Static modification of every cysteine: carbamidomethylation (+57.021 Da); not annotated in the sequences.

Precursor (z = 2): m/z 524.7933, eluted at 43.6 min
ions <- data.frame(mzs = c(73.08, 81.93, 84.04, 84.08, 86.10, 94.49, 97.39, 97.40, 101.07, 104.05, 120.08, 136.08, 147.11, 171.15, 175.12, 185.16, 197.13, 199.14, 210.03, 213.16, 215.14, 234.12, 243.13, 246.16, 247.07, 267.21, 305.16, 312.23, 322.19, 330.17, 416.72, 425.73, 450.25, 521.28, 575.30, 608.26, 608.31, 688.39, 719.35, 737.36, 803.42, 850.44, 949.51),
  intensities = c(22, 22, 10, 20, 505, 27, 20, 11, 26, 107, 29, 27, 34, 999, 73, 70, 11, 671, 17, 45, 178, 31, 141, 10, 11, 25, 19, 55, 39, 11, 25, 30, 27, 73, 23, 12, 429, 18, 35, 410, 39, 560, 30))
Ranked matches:
  VVIESAQFR, 99%
Modified residues: none
Theoretical neutral mass: 1047.5713 Da
Precursor error: +0.7 ppm
Neutral mass: 1047.572 Da
Residues the ladder does not order: none
Labelled peaks: y1 175.12 | y2 322.19 | y3 450.25 | y4 521.28 | y5 608.31 | y6 737.36 | y7 850.44 | y7 2+ 425.73 | y8 949.51 | b2 199.14 | b3 312.23 | y2-NH3 305.16 | y6-H2O 719.35 | y7-H2O 2+ 416.72 | a2 171.15 | int(VI-CO) 185.16 | int(VI) 213.16 | int(IE-CO) 215.14 | int(IE) 243.13 | int(IES) 330.17 | immonium E-H2O 84.04 | immonium L/I 86.10 | immonium Q 101.07 | immonium F 120.08

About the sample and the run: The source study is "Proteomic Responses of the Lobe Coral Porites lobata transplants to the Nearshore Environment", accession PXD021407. The sample under study is from Porites lobata. Sample conditions: material: coral fragment; extract: host S9 post-mitochondrial protein fraction, tryptic digest. For digestion, trypsin was used. MS/MS on Q Exactive, fragmentation by HCD.